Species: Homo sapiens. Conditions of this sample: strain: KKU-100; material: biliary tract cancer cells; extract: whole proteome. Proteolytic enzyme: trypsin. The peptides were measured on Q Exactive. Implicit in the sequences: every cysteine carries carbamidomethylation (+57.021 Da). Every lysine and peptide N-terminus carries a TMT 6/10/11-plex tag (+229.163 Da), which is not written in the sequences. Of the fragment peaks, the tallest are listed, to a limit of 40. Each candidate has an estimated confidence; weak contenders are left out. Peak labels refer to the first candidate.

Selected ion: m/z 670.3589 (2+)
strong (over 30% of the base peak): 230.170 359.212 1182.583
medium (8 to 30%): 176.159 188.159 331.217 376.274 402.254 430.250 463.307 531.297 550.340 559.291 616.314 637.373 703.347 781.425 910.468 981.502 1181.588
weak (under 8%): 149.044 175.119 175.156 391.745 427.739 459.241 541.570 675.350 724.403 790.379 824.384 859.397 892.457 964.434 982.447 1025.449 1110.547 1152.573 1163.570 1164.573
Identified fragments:
  230.17 intact tag
  331.22 a1
  359.21 b1
  376.27 y1
  402.25 a2
  430.25 b2
  463.31 y2
  531.30 a3
  550.34 y3
  559.29 b3
  616.31 b4
  637.37 y4
  675.35 a5
  703.35 b5
  724.40 y5
  781.43 y6
  790.38 b6
  859.40 b7-H2O
  892.46 y7-H2O
  910.47 y7
  964.43 b8
  981.50 y8
Top candidate: EAEGSSSSK 99%
Molecular formula: C49[13C]8H96N12[15N]2O22
Calculated monoisotopic mass: 1338.7033 Da
Explained intensity: 69%
Backbone bonds with an ion: 8 of 8
From protein: Mediator of RNA polymerase II transcription subunit 12 (MED12, Q93074)
Position in protein: 648-656
Protein's organism: Homo sapiens
Precursor neutral mass: 1338.703 Da
Order not shown by the fragments: none